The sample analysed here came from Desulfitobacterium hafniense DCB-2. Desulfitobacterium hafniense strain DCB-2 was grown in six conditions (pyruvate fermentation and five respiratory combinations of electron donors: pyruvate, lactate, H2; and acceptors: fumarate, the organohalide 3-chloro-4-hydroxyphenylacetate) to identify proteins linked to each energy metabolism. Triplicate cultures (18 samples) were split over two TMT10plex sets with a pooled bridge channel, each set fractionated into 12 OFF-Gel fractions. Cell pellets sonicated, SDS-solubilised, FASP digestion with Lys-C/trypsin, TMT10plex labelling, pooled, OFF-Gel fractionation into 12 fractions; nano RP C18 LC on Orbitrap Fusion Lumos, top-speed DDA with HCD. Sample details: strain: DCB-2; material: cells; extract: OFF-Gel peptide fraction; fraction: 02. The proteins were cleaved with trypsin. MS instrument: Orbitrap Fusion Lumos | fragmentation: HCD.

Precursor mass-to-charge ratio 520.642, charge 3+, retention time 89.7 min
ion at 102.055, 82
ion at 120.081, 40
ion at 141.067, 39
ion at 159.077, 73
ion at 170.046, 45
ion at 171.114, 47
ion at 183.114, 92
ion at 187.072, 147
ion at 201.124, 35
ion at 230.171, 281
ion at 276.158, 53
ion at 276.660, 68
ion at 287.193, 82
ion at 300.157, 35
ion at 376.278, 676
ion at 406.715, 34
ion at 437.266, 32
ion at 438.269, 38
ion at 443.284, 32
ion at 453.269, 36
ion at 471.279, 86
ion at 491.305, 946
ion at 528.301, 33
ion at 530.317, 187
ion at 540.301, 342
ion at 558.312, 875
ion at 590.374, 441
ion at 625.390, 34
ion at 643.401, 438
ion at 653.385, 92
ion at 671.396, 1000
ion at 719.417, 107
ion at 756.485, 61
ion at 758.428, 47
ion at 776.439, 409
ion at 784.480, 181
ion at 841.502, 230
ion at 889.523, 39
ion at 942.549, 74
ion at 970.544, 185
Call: (tmt)-GPSSLLGEVDK(tmt)
Confidence: 99%
PTMs: a TMT 6/10/11-plex tag on the N-terminus and a TMT 6/10/11-plex tag on K11 | Molecular formula: C63[13C]8H120N14[15N]2O22 | Explained intensity: 95% | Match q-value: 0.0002 | Protein's organism: Desulfitobacterium hafniense | Precursor neutral mass: 1558.904 Da | Order not shown by the fragments: P2-S3
What each peak is: 102.055 = E immonium, 159.077 = int. GE-CO, 171.114 = int. LG, 183.114 = int. SL-H2O, 187.072 = int. GE, 201.124 = int. SL, 230.171 = whole tag, 287.193 = b1, 300.157 = int. LGE, 376.278 = y1, 443.284 = a3, 453.269 = b3-H2O, 471.279 = b3, 491.305 = y2, 530.317 = a4, 540.301 = b4-H2O, 558.312 = b4, 590.374 = y3, 643.401 = a5, 653.385 = b5-H2O, 671.396 = b5, 719.417 = y4, 756.485 = a6, 758.428 = y5-H2O, 776.439 = y5, 784.480 = b6, 841.502 = b7, 889.523 = y6, 942.549 = a8, 970.544 = b8